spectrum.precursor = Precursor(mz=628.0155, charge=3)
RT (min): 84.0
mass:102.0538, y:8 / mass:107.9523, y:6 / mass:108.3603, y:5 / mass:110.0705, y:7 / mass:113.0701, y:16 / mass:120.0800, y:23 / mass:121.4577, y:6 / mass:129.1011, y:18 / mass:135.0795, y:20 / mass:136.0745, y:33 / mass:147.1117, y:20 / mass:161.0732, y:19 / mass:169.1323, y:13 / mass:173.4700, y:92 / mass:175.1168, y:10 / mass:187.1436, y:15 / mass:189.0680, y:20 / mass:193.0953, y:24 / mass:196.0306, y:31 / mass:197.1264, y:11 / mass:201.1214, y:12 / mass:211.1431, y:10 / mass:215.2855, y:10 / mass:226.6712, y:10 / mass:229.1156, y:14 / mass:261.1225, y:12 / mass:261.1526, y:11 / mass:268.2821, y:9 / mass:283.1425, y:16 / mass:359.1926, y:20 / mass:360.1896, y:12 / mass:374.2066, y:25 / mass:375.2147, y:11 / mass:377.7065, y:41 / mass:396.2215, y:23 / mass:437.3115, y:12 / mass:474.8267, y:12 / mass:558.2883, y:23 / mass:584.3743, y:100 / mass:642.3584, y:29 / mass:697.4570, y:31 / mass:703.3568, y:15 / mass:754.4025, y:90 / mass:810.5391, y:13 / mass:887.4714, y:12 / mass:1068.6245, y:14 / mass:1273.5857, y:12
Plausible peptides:
#1 ITDVGGVPYLIPVAQPDK - 90%
Modified residues: none
Elemental formula: C87H140N20O26
Monoisotopic mass: 1881.0248 Da
Explained intensity: 36%
Bond coverage: 5 of 17
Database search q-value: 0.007
Observed mass: 1881.025 Da
Stretches of unproven order: I1-V7, P8-I11, P12-V13, A14-Q15, P16-D17
Interpreted peaks: 129.1011 [y1-H2O] | 136.0745 [imm Y] | 147.1117 [y1] | 187.1436 [a2] | 197.1264 [b2-H2O] | 359.1926 [y3] | 360.1896 [int(VPY)] | 374.2066 [int(PYL)] | 377.7065 [y7++] | 396.2215 [int(PVAQ)] | 558.2883 [y5] | 642.3584 [b7] | 754.4025 [y7]

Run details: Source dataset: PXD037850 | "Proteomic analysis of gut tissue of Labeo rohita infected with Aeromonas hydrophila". Sample organism: Labeo rohita. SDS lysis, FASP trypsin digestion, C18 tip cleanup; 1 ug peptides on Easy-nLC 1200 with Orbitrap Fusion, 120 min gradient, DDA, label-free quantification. Sample details: material: intestine tissue; treatment: vehicle (PBS injection); time: 48 hours post infection. The proteins were cleaved with trypsin. The instrument in this experiment was Orbitrap Fusion; ions were fragmented by HCD.